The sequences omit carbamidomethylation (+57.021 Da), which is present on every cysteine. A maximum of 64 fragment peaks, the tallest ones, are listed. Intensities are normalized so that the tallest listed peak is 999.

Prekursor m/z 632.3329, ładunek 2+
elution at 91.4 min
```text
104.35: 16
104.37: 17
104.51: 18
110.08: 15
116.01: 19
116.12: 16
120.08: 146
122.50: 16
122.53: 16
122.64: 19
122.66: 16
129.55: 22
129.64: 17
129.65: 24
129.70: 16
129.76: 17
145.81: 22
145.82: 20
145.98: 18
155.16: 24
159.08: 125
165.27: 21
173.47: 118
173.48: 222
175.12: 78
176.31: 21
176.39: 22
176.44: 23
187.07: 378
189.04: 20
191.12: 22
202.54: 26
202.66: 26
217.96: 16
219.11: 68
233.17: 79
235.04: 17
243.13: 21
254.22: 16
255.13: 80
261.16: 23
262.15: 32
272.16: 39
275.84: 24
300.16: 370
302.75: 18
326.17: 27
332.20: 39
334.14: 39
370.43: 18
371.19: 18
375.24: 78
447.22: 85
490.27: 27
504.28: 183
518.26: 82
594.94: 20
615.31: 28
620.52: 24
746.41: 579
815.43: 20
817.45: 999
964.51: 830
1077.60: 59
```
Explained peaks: 175.12: y1 +R | 262.15: y2 +S | 375.24: y3 +L | 504.28: y4 +E | 746.41: y6 +IE | 817.45: y7 +A | 964.51: y8 +F | 1077.60: y9 +L | 187.07: b2 +DA | 300.16: b3 +L | 447.22: b4 +F | 518.26: b5 +A | 615.31: y5-H2O | 159.08: a2 | 272.16: a3 | 490.27: a5 | 191.12: int FA-CO | 219.11: int FA | 233.17: int LF-CO | 243.13: int IE | 261.16: int LF | 332.20: int ALF | 120.08: Imm-F
Leading candidate: DALFAIEELSR (very high)
PTMs: none
Precursor error: +0.5 ppm
Intensity explained: 79%
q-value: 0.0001
Organism: Nitratidesulfovibrio vulgaris
Order not fixed by the main ion series: D1-A2, I6-E7

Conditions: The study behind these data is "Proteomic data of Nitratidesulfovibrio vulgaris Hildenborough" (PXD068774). The sample was taken from Nitratidesulfovibrio vulgaris str. Hildenborough. The sample: strain: Hildenborough DSM 644; material: whole cell pellet; treatment: no sulfamethoxazole; dose: 0 µM; medium: hydrogen, acetate, sulfate; time: day 31, late stationary phase; extract: tryptic digest of crude extract. The protease used was trypsin. Instrument used: Orbitrap Fusion. Fragmentation used: HCD.